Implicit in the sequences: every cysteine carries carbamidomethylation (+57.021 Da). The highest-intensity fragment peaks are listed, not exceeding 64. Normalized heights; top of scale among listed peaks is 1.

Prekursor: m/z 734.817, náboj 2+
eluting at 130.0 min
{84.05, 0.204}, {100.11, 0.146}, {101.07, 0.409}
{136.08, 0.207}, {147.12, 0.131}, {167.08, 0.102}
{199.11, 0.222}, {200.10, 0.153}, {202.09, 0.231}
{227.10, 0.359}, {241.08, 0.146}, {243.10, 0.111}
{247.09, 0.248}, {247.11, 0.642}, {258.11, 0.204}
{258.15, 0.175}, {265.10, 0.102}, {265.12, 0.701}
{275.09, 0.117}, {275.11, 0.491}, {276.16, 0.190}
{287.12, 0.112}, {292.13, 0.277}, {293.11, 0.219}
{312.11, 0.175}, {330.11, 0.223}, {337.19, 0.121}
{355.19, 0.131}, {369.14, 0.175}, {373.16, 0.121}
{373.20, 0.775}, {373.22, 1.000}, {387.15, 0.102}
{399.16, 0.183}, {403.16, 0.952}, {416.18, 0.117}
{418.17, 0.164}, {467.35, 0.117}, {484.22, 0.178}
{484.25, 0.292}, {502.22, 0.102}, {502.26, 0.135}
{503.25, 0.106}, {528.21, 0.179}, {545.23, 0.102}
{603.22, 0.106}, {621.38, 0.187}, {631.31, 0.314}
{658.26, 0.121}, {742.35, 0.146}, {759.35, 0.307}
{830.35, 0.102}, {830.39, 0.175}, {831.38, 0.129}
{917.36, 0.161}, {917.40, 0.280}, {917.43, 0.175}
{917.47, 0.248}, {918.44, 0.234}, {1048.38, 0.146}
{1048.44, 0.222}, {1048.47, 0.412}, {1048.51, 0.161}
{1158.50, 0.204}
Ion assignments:
* 147.12 = y1 +K
* 276.16 = y2 +E
* 373.22 = y3 +P
* 502.26 = y4 +E
* 631.31 = y5 +E
* 759.35 = y6 +Q
* 830.39 = y7 +A
* 917.43 = y8 +S
* 1048.47 = y9 +M
* 293.11 = b2 +EY
* 258.15 = y2-H2O
* 355.19 = y3-H2O
* 484.25 = y4-H2O
* 742.35 = y6-NH3
* 1158.50 = y10-H2O
* 275.11 = b2-H2O
* 403.16 = b3-H2O
* 265.12 = a2
* 199.11 = int EP-CO
* 200.10 = int AQ
* 227.10 = int EP
* 258.11 = int QE
* 292.13 = int YQ
* 416.18 = int SAQE
* 84.05 = immonium E-H2O
* 101.07 = immonium Q
* 136.08 = immonium Y
Ranking:
- EYQMSAQEEPEK - 99%
PTMs: none
Molecular formula: C61H93N15O25S
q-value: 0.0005
Protein match: Disintegrin and metalloproteinase domain-containing protein 10 (adam10.L, A0A974DCZ3)
Species: Xenopus laevis
Measured neutral mass: 1467.619 Da

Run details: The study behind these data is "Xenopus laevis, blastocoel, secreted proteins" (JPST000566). organism=Xenopus laevis. The protease used was trypsin.